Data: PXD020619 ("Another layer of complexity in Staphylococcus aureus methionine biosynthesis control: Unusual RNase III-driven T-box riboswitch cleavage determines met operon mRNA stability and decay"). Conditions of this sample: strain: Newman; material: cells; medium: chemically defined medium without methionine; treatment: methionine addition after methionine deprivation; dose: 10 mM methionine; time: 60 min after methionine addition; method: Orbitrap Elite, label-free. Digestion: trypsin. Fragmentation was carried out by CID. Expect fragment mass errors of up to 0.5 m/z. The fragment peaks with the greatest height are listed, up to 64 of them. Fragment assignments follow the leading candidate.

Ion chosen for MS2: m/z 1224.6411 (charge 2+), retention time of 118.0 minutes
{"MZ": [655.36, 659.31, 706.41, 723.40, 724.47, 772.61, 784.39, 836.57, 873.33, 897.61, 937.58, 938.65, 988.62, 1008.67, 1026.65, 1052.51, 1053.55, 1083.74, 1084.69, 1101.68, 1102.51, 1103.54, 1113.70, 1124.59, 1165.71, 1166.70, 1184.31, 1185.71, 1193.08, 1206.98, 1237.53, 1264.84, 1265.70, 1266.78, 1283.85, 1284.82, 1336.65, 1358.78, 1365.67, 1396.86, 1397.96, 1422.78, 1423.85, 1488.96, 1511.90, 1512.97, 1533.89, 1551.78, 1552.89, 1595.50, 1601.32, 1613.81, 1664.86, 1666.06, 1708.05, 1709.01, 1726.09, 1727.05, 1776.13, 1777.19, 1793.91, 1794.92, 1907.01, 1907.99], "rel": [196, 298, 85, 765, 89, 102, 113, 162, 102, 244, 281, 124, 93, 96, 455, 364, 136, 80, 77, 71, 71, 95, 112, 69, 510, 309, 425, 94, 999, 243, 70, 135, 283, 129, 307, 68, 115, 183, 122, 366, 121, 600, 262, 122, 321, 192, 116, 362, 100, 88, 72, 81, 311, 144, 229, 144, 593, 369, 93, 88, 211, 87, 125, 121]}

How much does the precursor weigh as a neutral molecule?
Neutral mass: 2447.268 Da; formula: (m/z − 1.00728) × 2.

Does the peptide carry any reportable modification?
Yes. Reportable: oxidation on M20.

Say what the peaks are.
y_6 at 723.40, y_13 at 1422.78, b_16 at 1726.09, y_10 at 1165.71, b_9 at 1026.65, b_16 iso1 at 1727.05, b_13 at 1396.86, y_9 at 1052.51, y_14 at 1551.78, b_14 at 1511.90, y_15 at 1664.86, y_10 iso1 at 1166.70, b_12 at 1283.85, b_12-H2O at 1265.70, y_8 at 937.58, y_13 iso1 at 1423.85, b_8 at 897.61, b_16-H2O at 1708.05, y_16 at 1793.91, b_6 at 655.36, b_14 iso1 at 1512.97, y_7 at 836.57, y_9 iso1 at 1053.55, y_11 at 1264.84, b_12-H2O iso1 at 1266.78, y_17 at 1907.01, y_8 iso1 at 938.65, y_12 at 1365.67, b_13 iso1 at 1397.96, y_17 iso1 at 1907.99, y_14-H2O at 1533.89, b_7 at 784.39, y_14 iso1 at 1552.89, b_9-H2O at 1008.67, y_6 iso1 at 724.47, y_16 iso1 at 1794.92, y_6-NH3 at 706.41, b_10 at 1083.74, b_12 iso1 at 1284.82

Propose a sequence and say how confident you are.
AKQDVIELEGTVLDTLPNAM(ox)FK
Assignment confidence: secure, 99%

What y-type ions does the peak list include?
y6, y7, y8, y9, y10, y11, y12, y13, y14, y15, y16 and y17.

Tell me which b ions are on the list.
b6, b7, b8, b9, b10, b12, b13, b14 and b16.

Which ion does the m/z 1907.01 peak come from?
m/z 1907.01 represents y_17, namely the last 17 residues (IELEGTVLDTLPNAMFK), charge 1+.

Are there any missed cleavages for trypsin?
Cleavage was missed after K2, for a total of 1.